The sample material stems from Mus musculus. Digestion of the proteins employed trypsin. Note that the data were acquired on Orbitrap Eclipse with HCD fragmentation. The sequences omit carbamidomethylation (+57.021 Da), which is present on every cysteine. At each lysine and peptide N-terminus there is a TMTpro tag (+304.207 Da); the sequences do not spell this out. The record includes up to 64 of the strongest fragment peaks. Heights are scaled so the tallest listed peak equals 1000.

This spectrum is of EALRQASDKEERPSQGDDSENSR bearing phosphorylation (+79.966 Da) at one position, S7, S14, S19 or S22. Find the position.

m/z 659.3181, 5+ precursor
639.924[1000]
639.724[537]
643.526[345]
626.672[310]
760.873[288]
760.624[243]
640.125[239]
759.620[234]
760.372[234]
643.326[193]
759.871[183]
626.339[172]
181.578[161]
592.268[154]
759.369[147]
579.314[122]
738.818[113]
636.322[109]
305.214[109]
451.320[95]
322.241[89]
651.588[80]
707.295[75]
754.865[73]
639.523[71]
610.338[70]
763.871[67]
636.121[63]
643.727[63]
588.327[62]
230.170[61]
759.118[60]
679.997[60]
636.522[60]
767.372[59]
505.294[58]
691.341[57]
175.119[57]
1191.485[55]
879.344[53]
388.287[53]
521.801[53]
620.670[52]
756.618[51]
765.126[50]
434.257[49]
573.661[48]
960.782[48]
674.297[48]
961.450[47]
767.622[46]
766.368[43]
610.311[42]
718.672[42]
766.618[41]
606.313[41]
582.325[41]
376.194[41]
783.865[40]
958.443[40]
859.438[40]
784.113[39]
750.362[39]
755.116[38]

The modification is placed on S7, which gives EALRQAS(+79.97)DKEERPSQGDDSENSR. The ion evidence from y15+++ at 679.997, y13++ at 738.818 and y11 at 1191.485 matches a modified S7 and not a modification on S14. S7 fits y5 at 592.268, y6 at 707.295 and y13++ at 738.818; the alternative, S19, fails to. It is S7, and not S22, that fits y5 at 592.268, y6 at 707.295 and y13++ at 738.818.

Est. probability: 99%
Labelled peaks:
639.924 precursor-H3PO4^5 13C
639.724 precursor-H3PO4^5
640.125 precursor-H3PO4^5 13C2
592.268 y5
579.314 b8-H3PO4++
738.818 y13++
305.214 cleaved tag
707.295 y6
679.997 y15+++
505.294 b2
175.119 y1
1191.485 y11
879.344 y8
521.801 b7-H3PO4++
434.257 b1
674.297 y12++
606.313 b10+++
376.194 y3